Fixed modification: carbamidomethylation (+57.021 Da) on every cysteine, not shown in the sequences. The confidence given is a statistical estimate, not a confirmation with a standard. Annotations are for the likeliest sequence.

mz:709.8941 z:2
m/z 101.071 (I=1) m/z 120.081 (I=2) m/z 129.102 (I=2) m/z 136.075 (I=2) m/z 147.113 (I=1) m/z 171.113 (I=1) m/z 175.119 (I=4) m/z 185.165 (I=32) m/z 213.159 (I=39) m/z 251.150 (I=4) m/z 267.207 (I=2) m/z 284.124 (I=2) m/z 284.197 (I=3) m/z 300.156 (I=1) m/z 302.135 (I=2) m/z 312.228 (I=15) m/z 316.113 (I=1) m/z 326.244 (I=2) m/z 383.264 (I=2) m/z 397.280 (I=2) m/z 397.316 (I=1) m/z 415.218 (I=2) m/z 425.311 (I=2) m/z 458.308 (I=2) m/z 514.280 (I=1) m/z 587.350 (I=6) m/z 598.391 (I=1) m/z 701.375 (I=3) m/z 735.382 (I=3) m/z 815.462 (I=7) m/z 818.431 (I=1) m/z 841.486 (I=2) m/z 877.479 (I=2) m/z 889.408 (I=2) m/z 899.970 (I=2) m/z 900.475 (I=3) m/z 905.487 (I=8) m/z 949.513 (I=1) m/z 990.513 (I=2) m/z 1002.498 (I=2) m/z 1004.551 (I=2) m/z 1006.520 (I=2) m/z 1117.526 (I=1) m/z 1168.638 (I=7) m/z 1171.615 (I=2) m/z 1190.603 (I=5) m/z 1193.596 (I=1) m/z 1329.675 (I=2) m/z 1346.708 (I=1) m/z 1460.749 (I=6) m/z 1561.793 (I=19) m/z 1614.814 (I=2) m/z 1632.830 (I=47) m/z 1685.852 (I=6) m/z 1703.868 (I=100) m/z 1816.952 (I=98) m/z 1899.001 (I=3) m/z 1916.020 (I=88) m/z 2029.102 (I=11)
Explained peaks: no assignments
Candidate: no confident match
Observed mass: 1417.774 Da

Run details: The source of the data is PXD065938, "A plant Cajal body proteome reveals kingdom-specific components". The sample material stems from Nicotiana benthamiana. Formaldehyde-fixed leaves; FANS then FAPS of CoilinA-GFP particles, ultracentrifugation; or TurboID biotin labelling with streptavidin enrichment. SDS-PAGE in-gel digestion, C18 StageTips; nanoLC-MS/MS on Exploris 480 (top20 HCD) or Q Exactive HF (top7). Experimental condition: material: leaf nuclear fractions and isolated Cajal bodies; extract: fluorescence-activated sorted nuclei and particles, crosslink reversed; method: label-free, Orbitrap Exploris 480, top20 HCD; pooled peak list. Enzyme: trypsin. Fragment m/z values are singly charged equivalents where a charge could be assigned, and as recorded otherwise.